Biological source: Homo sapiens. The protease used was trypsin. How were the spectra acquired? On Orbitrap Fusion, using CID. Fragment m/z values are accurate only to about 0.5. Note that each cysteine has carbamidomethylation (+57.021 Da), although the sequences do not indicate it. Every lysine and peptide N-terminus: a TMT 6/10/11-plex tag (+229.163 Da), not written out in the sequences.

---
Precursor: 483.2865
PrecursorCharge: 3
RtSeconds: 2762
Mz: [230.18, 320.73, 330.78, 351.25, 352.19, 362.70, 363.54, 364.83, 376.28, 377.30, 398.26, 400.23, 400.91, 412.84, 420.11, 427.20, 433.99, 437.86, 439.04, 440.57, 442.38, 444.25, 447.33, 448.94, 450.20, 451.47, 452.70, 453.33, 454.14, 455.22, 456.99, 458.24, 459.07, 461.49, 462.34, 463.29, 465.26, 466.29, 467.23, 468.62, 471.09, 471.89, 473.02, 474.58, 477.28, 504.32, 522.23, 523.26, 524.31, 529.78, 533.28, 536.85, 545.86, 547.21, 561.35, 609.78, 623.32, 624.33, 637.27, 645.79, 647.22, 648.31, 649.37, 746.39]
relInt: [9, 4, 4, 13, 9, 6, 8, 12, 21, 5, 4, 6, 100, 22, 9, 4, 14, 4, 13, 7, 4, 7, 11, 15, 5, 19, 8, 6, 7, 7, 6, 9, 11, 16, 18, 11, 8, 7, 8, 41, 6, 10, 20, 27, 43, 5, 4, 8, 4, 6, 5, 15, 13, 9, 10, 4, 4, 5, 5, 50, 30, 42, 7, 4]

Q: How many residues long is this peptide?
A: 8 residues.

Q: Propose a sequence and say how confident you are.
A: RLWDSGQK - 0.85

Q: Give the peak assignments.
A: 376.28 -> y_1, 504.32 -> y_2, 561.35 -> y_3, 648.31 -> y_4, 400.91 -> b_4^2, 444.25 -> b_5^2, 473.02 -> b_6^2, 536.85 -> b_7^2, 477.28 -> parent-18^3, 377.30 -> y_1 M+1, 649.37 -> y_4 M+1

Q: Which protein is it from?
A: Nucleus accumbens-associated protein 1 (NACC1, Q96RE7), residues 184 to 191.

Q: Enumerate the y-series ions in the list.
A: y1, y2, y3 and y4.